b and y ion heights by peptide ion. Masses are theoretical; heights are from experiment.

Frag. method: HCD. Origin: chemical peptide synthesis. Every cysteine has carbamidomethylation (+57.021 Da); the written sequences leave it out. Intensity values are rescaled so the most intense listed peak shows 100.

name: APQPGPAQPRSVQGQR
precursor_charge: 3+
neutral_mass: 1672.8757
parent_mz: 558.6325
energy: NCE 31
m_z: [169.097, 175.119, 297.156, 394.208, 451.230, 464.260, 488.258, 528.289, 563.807, 612.334, 640.845, 689.371, 753.400, 801.927]
i: [3, 1, 3, 1, 1, 3, 1, 1, 1, 3, 8, 100, 10, 1]
ion: ["b2", "y1", "b3", "b4", "b5", "y8++", "y4", "y9++", "y10++", "y11++", "y12++", "y13++", "y14++", "y15++"]

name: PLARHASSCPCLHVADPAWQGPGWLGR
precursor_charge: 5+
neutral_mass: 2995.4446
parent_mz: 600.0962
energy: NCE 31
m_z: [175.119, 211.144, 232.140, 288.174, 323.693, 343.193, 345.224, 367.209, 371.703, 410.725, 435.733, 438.282, 490.740, 496.571, 528.772, 529.594, 531.304, 553.273, 575.341, 588.325, 591.615, 619.282, 623.966, 646.378, 647.645, 675.824, 685.378, 709.672, 733.410, 742.399, 744.353, 771.365, 793.888, 829.406, 870.458, 886.920, 922.444, 935.446, 970.965, 980.473, 1056.537, 1064.004, 1350.641]
i: [5, 3, 11, 1, 4, 34, 18, 4, 10, 2, 2, 1, 11, 14, 2, 6, 12, 4, 1, 28, 100, 5, 23, 3, 9, 4, 50, 2, 2, 85, 16, 2, 9, 8, 14, 76, 1, 7, 31, 2, 2, 2, 2]
ion: ["y1", "b2", "y2", "b5++", "b6++", "y6++", "y3", "b7++", "y7++", "b8++", "y8++", "b4", "b9++", "b13+++", "y9++", "b14+++", "y4", "b15+++", "b5", "y5", "b16+++", "b11++", "b17+++", "b6", "b18+++", "b12++", "y6", "b19+++", "b7", "y7", "b13++", "b21+++", "b14++", "b15++", "y8", "b16++", "b25+++", "b17++", "b18++", "b9", "y9", "b19++", "b12"]

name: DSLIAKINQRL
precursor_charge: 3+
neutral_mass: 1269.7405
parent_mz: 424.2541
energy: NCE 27
m_z: [132.102, 203.066, 316.150, 386.245, 416.262, 421.764, 429.234, 478.306, 530.305, 534.848, 570.330, 578.364, 643.389, 771.484, 842.521]
i: [15, 13, 3, 21, 5, 71, 1, 100, 15, 52, 1, 6, 23, 7, 10]
ion: ["y1", "b2", "b3", "y6++", "y3", "y7++", "b4", "y8++", "y4", "y9++", "b10++", "y10++", "y5", "y6", "y7"]

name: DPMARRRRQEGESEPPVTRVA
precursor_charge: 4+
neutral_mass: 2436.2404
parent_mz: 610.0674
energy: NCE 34
m_z: [189.123, 213.087, 286.136, 321.700, 345.224, 347.195, 370.227, 389.881, 432.895, 442.238, 446.272, 451.902, 494.916, 518.934, 520.288, 523.927, 545.341, 566.941, 570.968, 571.296, 599.292, 623.001, 631.643, 642.393, 664.666, 698.348, 739.446, 750.382, 777.897, 783.405, 785.387, 849.908, 955.521]
i: [1, 1, 1, 23, 1, 1, 100, 1, 2, 1, 15, 1, 7, 3, 2, 3, 17, 38, 1, 3, 34, 1, 2, 77, 3, 2, 32, 2, 3, 3, 3, 8, 1]
ion: ["y2", "b2", "b5++", "y6++", "y3", "b8+++", "y7++", "b9+++", "b10+++", "b7++", "y4", "b11+++", "b12+++", "y14+++", "b8++", "b13+++", "y5", "b14+++", "y15+++", "y11++", "b15+++", "y16+++", "b16+++", "y6", "b17+++", "b18+++", "y7", "b19+++", "y14++", "b20+++", "b13++", "b14++", "y9"]

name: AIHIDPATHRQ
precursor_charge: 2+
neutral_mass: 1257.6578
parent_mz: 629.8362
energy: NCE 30
m_z: [147.076, 185.128, 303.178, 322.187, 435.271, 440.236, 469.246, 537.776, 541.284, 550.298, 556.802, 594.318, 612.321, 709.374, 824.401, 937.485, 1074.544]
i: [17, 1, 2, 64, 16, 5, 2, 100, 4, 32, 4, 5, 14, 97, 47, 31, 5]
ion: ["y1", "b2", "y2", "b3", "b4", "y3", "y8++", "y9++", "y4", "b5", "b10++", "y10++", "y5", "y6", "y7", "y8", "y9"]

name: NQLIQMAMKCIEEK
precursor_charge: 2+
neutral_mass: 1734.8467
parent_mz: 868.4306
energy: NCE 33
m_z: [147.113, 243.109, 276.155, 356.193, 405.198, 469.277, 518.282, 597.336, 634.296, 678.313, 690.838, 728.376, 747.380, 795.378, 799.413, 806.408, 811.409, 937.448, 1008.485, 1139.526, 1218.579, 1267.584, 1331.663, 1380.668, 1460.706, 1493.752]
i: [8, 100, 11, 79, 7, 12, 4, 3, 4, 14, 4, 1, 8, 1, 4, 11, 2, 10, 18, 21, 2, 22, 2, 18, 2, 7]
ion: ["y1", "b2", "y2", "b3", "y3", "b4", "y4", "b5", "y10++", "y5", "y11++", "b6", "y12++", "b13++", "b7", "y6", "y13++", "y7", "y8", "y9", "b10", "y10", "b11", "y11", "b12", "y12"]

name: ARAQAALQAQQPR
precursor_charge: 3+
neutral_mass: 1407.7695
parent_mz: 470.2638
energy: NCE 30
m_z: [175.119, 214.124, 228.146, 249.643, 264.648, 272.172, 285.161, 299.183, 300.167, 341.703, 400.230, 405.733, 420.738, 427.241, 441.251, 498.278, 528.289, 569.310, 569.315, 599.326, 682.399, 727.385, 810.458, 840.469, 881.495, 1009.554]
i: [6, 2, 1, 5, 2, 24, 12, 1, 1, 7, 16, 2, 1, 10, 3, 33, 34, 100, 100, 84, 37, 50, 11, 11, 3, 1]
ion: ["y1", "b4++", "b2", "b5++", "y4++", "y2", "b6++", "b3", "y5++", "b7++", "y3", "b8++", "y7++", "b4", "b9++", "b5", "y4", "b11++", "b6", "y5", "b7", "y6", "b8", "y7", "b9", "b10"]

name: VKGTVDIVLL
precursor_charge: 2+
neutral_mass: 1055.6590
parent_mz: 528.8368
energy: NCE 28
m_z: [132.102, 228.171, 245.186, 285.192, 300.671, 344.254, 357.213, 386.240, 406.747, 463.289, 485.308, 600.335, 713.419, 812.488, 925.572, 957.598]
i: [24, 1, 49, 1, 1, 1, 5, 2, 7, 2, 3, 9, 52, 100, 26, 1]
ion: ["y1", "b2", "y2", "b3", "b6++", "y3", "b7++", "b4", "b8++", "b9++", "b5", "b6", "b7", "b8", "b9", "y9"]